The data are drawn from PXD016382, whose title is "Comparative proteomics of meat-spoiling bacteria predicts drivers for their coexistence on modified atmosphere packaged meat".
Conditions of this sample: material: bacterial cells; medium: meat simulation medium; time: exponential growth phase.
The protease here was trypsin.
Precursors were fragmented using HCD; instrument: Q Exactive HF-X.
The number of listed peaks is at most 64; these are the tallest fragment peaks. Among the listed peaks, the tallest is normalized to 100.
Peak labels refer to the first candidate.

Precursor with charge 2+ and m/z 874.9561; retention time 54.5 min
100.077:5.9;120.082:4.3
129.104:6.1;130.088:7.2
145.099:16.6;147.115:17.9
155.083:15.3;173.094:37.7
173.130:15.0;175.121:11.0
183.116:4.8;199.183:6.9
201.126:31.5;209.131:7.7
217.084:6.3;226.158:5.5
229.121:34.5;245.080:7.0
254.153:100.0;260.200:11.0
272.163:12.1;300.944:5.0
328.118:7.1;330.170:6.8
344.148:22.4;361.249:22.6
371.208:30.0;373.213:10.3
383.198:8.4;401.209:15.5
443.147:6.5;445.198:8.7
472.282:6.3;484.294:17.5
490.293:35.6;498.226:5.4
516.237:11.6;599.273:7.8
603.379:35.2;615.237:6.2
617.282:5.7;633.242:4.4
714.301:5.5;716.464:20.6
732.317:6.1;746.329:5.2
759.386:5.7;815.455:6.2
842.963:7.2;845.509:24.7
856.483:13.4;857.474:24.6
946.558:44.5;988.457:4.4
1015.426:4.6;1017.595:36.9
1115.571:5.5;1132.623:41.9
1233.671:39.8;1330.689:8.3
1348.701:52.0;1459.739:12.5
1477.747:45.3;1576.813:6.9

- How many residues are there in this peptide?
  The peptide has 16 residues.

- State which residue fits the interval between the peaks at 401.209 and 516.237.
  That is a gap of 115.028, so it matches aspartate (D) (residue mass 115.027).

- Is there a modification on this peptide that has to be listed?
  No, nothing to report.

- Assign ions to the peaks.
  m/z 147.115: y1
m/z 260.200: y2
m/z 361.249: y3
m/z 490.293: y4
m/z 603.379: y5
m/z 716.464: y6
m/z 845.509: y7
m/z 946.558: y8
m/z 1017.595: y9
m/z 1132.623: y10
m/z 1233.671: y11
m/z 1348.701: y12
m/z 1477.747: y13
m/z 1576.813: y14
m/z 173.094: b2
m/z 272.163: b3
m/z 401.209: b4
m/z 516.237: b5
m/z 617.282: b6
m/z 732.317: b7
m/z 129.104: y1-H2O
m/z 130.088: y1-NH3
m/z 472.282: y4-H2O
m/z 1330.689: y12-H2O
m/z 1459.739: y13-H2O
m/z 155.083: b2-H2O
m/z 254.153: b3-H2O
m/z 383.198: b4-H2O
m/z 498.226: b5-H2O
m/z 599.273: b6-H2O
m/z 714.301: b7-H2O
m/z 1015.426: b10-H2O
m/z 145.099: a2
m/z 373.213: a4
m/z 173.130: internal TV-CO
m/z 183.116: internal TV-H2O
m/z 201.126: internal TV
m/z 217.084: internal DT
m/z 229.121: internal VE
m/z 245.080: internal ED
m/z 330.170: internal TVE
m/z 344.148: internal VED
m/z 445.198: internal TVED

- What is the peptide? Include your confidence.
    ATVEDTDATEIIETIK (confidence 0.99)

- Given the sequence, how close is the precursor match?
  Error +14.2 ppm vs. calculated m/z 874.9436.